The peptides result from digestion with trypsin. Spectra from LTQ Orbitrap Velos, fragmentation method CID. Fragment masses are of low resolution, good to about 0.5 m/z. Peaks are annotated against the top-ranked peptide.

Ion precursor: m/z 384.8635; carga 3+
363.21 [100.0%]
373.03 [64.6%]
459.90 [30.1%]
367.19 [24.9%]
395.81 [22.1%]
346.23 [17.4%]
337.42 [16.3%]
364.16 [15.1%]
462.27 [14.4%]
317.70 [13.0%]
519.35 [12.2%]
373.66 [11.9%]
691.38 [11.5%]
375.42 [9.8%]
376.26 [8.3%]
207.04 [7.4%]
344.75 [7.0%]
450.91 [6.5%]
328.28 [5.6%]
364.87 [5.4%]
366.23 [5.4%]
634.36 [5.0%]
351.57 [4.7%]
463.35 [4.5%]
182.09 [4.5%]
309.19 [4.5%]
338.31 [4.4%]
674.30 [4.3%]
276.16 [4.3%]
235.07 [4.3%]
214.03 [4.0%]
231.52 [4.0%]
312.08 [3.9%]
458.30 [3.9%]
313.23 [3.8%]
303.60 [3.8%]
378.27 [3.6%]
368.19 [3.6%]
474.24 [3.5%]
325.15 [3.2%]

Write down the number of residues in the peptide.
It has 10 residues.

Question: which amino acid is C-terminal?
The residue is arginine (R).

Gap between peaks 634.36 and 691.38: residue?
The gap is 57.02, which matches glycine (G), residue mass 57.02.

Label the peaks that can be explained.
  235.07 b2
  276.16 y2
  317.70 b5 2+
  337.42 b6-H2O 2+
  346.23 b6 2+ or y3-NH3
  363.21 y3
  364.16 y3 M+1
  395.81 b7 2+
  459.90 y8 2+
  462.27 y4
  463.35 y4 M+1
  519.35 y5
  634.36 b5
  674.30 b6-NH3
  691.38 b6

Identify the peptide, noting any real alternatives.
#1 SFRNEGVSTR 0.99

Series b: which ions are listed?
b2, b5, b6 and b7.

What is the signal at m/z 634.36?
The ion at m/z 634.36 is b5, corresponding to the first 5 residues (SFRNE), charge 1+.